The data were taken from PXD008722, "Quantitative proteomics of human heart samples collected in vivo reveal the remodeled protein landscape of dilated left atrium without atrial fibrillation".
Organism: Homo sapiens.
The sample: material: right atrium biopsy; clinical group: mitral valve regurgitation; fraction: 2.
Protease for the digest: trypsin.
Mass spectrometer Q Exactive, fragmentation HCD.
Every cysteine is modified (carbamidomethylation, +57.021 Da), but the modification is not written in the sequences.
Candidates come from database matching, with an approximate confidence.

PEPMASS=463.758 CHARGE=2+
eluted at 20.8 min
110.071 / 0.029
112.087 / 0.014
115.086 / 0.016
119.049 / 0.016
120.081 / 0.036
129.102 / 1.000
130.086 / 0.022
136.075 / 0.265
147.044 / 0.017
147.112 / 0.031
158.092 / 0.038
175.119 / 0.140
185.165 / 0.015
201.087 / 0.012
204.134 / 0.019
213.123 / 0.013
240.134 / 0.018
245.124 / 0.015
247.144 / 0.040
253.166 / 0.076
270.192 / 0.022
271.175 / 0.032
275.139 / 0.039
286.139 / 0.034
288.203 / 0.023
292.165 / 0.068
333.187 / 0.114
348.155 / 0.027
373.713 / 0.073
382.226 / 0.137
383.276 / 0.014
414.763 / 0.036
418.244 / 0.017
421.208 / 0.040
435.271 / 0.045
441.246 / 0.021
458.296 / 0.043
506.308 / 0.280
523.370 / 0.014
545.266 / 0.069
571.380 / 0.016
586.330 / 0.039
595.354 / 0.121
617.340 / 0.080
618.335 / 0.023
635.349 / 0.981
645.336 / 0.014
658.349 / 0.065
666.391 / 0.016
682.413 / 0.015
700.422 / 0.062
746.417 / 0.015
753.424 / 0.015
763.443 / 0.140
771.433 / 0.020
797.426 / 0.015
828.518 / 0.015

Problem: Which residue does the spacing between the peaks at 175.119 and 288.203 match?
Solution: The observed gap, 113.084, agrees with the residue mass of leucine or isoleucine (L/I), 113.084.

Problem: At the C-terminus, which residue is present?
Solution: Arginine (R)

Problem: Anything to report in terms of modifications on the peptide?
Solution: No, there is none to report.

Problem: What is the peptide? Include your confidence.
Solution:
1. YKEAFLR	0.99

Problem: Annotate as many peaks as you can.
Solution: y1 at 175.119, y2 at 288.203, y3 at 435.271, y4 at 506.308, y5 at 635.349, y6 at 763.443, y6^2+ at 382.226, b2 at 292.165, b3 at 421.208, y1-NH3 at 158.092, y2-H2O at 270.192, y2-NH3 at 271.175, y3-NH3 at 418.244, y5-H2O at 617.340, y6-NH3 at 746.417, y6-NH3^2+ at 373.713, b2-NH3 at 275.139, int EA at 201.087, int EAF at 348.155, imm R-NH3 at 112.087, imm F at 120.081, imm Y at 136.075